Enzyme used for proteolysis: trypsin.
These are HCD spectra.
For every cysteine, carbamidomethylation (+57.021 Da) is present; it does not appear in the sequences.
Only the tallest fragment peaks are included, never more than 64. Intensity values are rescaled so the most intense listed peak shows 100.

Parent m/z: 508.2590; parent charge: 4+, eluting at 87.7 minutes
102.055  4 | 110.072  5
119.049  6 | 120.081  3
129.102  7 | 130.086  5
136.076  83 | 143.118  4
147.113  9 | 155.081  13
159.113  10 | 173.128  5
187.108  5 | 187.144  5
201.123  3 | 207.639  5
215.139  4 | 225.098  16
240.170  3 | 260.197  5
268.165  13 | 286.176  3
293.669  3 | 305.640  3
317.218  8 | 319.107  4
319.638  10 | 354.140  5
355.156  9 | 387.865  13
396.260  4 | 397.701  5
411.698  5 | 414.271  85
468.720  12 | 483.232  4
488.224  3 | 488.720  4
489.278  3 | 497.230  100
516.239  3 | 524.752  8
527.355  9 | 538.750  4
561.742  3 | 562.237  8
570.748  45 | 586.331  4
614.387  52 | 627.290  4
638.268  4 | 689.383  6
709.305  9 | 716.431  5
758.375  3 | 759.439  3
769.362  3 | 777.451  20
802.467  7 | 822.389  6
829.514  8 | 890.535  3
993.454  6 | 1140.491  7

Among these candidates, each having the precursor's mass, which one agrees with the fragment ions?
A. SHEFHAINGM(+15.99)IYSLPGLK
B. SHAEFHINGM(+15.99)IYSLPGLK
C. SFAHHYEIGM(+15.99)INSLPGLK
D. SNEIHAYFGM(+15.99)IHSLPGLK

Pick A, SHEFHAINGM(+15.99)IYSLPGLK. Counting the matched b and y ions gives 24 for A, 21 for B, 8 for C and 8 for D.

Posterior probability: 99%
Peak annotations:
- 497.230: b9^2
- 414.271: y4
- 136.076: imm(Y)
- 614.387: y6
- 570.748: b10^2
- 777.451: y7
- 225.098: b2
- 155.081: int(PG)
- 268.165: int(LPG)
- 468.720: b8^2
- 159.113: y3^2
- 319.638: b5^2
- 527.355: y5
- 709.305: b6
- 355.156: b6^2
- 147.113: y1
- 317.218: y3
- 562.237: b10-NH3^2
- 129.102: y1-H2O
- 1140.491: b10
- 993.454: b9
- 822.389: b7
- 260.197: y2
- 110.072: imm(H)
- 173.128: int(SL-CO)
- 207.639: y4^2
- 130.086: y1-NH3
- 411.698: b7^2
- 354.140: b3
- 638.268: b5
- 627.290: b11^2
- 396.260: y4-H2O
- 488.720: b9-NH3^2
- 102.055: imm(E)
- 319.107: int(NGM(+15.99))
- 488.224: b9-H2O^2
- 890.535: y8
- 561.742: b10-H2O^2
- 201.123: int(SL)
- 120.081: imm(F)
- 759.439: y7-H2O